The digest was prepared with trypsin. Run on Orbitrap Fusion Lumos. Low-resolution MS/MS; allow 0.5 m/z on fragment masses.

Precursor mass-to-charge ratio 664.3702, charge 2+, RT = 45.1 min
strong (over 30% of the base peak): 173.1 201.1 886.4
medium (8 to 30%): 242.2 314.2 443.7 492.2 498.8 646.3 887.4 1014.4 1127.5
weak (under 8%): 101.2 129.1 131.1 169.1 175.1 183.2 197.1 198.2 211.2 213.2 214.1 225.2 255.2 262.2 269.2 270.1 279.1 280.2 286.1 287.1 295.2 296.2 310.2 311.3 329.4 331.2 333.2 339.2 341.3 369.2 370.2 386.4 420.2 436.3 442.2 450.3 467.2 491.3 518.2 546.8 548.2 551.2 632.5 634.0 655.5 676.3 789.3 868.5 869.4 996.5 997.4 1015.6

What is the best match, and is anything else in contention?
TVIQPLQQSASR
Certainty: firm

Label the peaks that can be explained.
y1 (175.1) | y2 (262.2) | y3 (333.2) | y4 (420.2) | y5 (548.2) | y6 (676.3) | y7 (789.3) | y8 (886.4) | y8²⁺ (443.7) | y9 (1014.4) | y10 (1127.5) | b2 (201.1) | b3 (314.2) | b4 (442.2) | y8-H2O (868.5) | y8-NH3 (869.4) | y9-H2O (996.5) | y9-NH3 (997.4) | y9-H2O²⁺ (498.8) | b2-H2O (183.2) | b3-H2O (296.2) | a2 (173.1) | a3 (286.1) | precursor-H2O²⁺ (655.5) | y8 13C (887.4) | y9 13C (1015.6)

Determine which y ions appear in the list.
y1, y2, y3, y4, y5, y6, y7, y8, y9 and y10.

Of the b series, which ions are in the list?
b2, b3 and b4.